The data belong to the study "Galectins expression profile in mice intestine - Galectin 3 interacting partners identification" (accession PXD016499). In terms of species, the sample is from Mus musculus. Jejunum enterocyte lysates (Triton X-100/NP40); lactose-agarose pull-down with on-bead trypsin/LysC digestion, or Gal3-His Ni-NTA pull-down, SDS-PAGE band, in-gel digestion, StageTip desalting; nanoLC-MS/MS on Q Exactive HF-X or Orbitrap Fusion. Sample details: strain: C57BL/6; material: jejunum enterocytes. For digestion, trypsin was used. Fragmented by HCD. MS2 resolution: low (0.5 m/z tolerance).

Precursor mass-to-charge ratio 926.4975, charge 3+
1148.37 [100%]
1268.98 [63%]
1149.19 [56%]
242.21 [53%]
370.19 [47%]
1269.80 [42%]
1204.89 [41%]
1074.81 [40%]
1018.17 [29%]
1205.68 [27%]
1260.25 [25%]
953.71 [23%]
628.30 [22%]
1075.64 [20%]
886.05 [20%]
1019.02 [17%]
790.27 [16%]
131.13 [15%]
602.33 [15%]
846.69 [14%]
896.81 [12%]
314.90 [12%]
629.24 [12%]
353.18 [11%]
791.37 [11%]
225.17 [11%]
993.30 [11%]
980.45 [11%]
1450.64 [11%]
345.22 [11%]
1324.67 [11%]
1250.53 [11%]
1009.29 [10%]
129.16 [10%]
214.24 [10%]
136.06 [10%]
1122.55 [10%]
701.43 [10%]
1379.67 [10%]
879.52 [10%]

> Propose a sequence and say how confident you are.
{"LQQIFIELTLKAEQEEYVQEGIR": "99%"}

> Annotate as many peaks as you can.
345.22 y3, 602.33 y5, 701.43 y6, 993.30 y8, 1122.55 y9, 1250.53 y10, 1379.67 y11, 1450.64 y12, 790.27 y13(2+), 846.69 y14(2+), 896.81 y15(2+), 953.71 y16(2+), 1018.17 y17(2+), 1074.81 y18(2+), 1148.37 y19(2+), 1204.89 y20(2+), 1268.98 y21(2+), 242.21 b2, 370.19 b3, 1009.29 y17-H2O(2+), 225.17 b2-NH3, 353.18 b3-NH3, 214.24 a2, 136.06 Imm-Y

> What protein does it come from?
Unconventional myosin-If (Myo1f, P70248), residues 410 to 432 (other genes whose proteins hold it: 1).

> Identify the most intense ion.
For m/z 1148.37, the assignment is y19(2+): the last 19 residues (FIELTLKAEQEEYVQEGIR), charge 2+.

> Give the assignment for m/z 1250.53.
For m/z 1250.53, the assignment is y10: the last 10 residues (QEEYVQEGIR), charge 1+.

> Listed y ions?
y3, y5, y6, y8, y9, y10, y11, y12, y13, y14, y15, y16, y17, y18, y19, y20 and y21.